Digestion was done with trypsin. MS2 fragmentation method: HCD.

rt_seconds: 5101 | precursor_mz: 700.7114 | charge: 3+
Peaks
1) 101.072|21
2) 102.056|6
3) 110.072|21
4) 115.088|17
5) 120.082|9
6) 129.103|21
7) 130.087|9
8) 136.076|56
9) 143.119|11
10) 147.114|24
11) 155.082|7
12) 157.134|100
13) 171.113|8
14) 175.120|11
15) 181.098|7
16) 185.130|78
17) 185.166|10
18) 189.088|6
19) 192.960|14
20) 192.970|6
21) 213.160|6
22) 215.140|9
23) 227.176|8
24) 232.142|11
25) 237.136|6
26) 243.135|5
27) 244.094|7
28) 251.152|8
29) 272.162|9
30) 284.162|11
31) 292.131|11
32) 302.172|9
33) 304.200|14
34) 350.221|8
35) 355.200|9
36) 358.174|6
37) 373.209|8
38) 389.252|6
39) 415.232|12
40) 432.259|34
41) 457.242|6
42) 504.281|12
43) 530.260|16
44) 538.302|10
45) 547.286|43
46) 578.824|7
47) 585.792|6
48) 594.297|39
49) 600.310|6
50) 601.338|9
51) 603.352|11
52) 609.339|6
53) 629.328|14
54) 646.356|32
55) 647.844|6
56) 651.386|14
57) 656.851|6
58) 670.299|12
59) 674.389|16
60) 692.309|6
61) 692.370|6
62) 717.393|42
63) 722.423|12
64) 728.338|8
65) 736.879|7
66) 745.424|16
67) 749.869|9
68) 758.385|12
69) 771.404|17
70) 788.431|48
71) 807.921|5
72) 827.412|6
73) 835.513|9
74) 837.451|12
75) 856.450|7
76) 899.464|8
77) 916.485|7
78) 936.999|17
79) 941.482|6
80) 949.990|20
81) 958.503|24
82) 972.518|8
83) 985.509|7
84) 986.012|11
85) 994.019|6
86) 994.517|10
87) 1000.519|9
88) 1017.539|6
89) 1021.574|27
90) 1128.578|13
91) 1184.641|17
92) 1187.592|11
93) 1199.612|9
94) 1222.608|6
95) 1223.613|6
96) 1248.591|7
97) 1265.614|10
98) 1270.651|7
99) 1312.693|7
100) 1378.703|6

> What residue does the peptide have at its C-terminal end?
K (lysine).

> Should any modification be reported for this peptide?
Reportable modification: yes; citrullination on R19.

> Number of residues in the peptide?
It contains 20 residues.

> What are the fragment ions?
ion	m/z
immonium Q	101.072
immonium E	102.056
immonium H	110.072
y1-H2O	129.103
y1-NH3	130.087
immonium Y	136.076
int(LG-CO)	143.119
y1	147.114
a2	157.134
int(LG)	171.113
b2	185.130
int(LV-CO)	185.166
int(ST)	189.088
int(LV)	213.160
int(TL)	215.140
int(VH)	237.136
int(DGA)	244.094
int(HL)	251.152
b3	272.162
int(STL-H2O)	284.162
int(YQ)	292.131
int(STL)	302.172
y2	304.200
int(LVH)	350.221
b4-H2O	355.200
b4	373.209
y4-NH3	415.232
y4	432.259
y5-NH3	530.260
y5	547.286
y6-NH3	629.328
y6	646.356
b12-H2O^2+	647.844
b12^2+	656.851
b13^2+	692.370
y7	717.393
b7	722.423
y14-NH3^2+	749.869
y14^2+	758.385
y8-NH3	771.404
y8	788.431
y15^2+	807.921
b8	835.513
y9-NH3	899.464
y9	916.485
y18-NH3^2+	949.990
y18^2+	958.503
y19-NH3^2+	985.509
y19-NH3^2+ M+1	986.012
y19^2+	994.019
y19^2+ M+1	994.517
b10	1021.574
b11	1184.641
y12-NH3	1248.591
y12	1265.614
b12	1312.693
y13	1378.703

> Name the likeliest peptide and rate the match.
{"LASTLVHLGEYQAAVDGAR(+0.98)K": "99%"}

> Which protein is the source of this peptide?
Clathrin heavy chain 1 (CLTC, Q00610), residues 1227 to 1246.

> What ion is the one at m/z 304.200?
The peak at m/z 304.200 belongs to y2, i.e. the last 2 residues (RK), charge 1+.

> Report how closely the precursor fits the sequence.
That is an error of +5.4 ppm, since the calculated m/z is 700.7076.